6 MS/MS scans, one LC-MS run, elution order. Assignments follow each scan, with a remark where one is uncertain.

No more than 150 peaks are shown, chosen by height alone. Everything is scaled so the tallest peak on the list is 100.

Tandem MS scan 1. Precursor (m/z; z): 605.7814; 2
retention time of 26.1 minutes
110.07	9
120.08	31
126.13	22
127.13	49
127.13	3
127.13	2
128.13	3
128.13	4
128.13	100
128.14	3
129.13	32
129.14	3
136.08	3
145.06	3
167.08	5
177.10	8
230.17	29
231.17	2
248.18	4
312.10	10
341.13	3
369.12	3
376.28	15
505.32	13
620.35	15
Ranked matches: unassigned

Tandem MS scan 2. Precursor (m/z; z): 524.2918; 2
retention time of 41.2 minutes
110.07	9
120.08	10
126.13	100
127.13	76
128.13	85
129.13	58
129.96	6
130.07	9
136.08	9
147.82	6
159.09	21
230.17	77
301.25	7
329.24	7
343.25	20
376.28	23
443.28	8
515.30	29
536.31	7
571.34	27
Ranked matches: no peptide assigned

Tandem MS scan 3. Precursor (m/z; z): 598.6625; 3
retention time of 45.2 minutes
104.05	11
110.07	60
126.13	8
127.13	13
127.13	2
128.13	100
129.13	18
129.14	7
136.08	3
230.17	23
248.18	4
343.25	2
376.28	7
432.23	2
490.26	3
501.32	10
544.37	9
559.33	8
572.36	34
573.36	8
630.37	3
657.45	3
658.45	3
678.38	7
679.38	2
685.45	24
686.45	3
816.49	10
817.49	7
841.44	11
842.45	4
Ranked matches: {"(tmt)-LTGAIMHYGNMK(tmt)": "firm, 98%"}
Modifications: a TMT 6/10/11-plex tag on the N-terminus and a TMT 6/10/11-plex tag on K12
Fragment ions:
tag reporter 128.13
immonium H 110.07
b4 572.36
b5 685.45
whole tag 230.17
tag reporter 129.13
tag reporter 127.13
immonium M 104.05
y5 841.44
b3 501.32
b6 816.49
a4 544.37
b4 13C 573.36
tag reporter 126.13
y4 678.38
y1 376.28
tag reporter 129.14
b6 13C 817.49
y5 13C 842.45
a5 657.45
immonium Y 136.08
b5 13C 686.45
y4 13C 679.38
b1 343.25
tag reporter 127.13

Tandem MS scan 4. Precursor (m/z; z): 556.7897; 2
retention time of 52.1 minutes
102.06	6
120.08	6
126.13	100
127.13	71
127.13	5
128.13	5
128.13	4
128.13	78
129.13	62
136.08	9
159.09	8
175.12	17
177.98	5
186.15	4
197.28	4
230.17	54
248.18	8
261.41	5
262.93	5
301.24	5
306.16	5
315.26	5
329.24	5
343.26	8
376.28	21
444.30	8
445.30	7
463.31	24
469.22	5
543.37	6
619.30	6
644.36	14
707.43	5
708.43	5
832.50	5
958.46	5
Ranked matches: unidentified

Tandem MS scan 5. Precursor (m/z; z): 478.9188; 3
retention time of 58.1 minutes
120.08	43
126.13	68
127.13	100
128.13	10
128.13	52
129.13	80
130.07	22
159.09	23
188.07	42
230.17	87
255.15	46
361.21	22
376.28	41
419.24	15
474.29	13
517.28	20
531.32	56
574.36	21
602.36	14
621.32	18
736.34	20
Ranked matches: unknown

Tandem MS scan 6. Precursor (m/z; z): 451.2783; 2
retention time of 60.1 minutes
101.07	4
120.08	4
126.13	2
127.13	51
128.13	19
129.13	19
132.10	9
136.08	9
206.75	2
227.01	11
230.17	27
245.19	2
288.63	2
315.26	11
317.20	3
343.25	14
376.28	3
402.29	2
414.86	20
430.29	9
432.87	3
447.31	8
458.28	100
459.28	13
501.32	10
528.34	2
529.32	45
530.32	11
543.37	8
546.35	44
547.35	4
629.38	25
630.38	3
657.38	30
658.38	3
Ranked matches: unidentified

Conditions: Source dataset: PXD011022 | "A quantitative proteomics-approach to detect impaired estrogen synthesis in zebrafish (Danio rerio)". Sample species: Danio rerio. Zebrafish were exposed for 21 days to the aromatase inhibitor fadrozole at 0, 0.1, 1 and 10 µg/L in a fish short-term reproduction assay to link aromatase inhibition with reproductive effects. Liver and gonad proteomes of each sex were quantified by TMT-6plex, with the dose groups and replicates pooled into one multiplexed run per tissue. Experimental condition: material: liver; time: 21 days exposure. Protease: trypsin. Run on Q Exactive.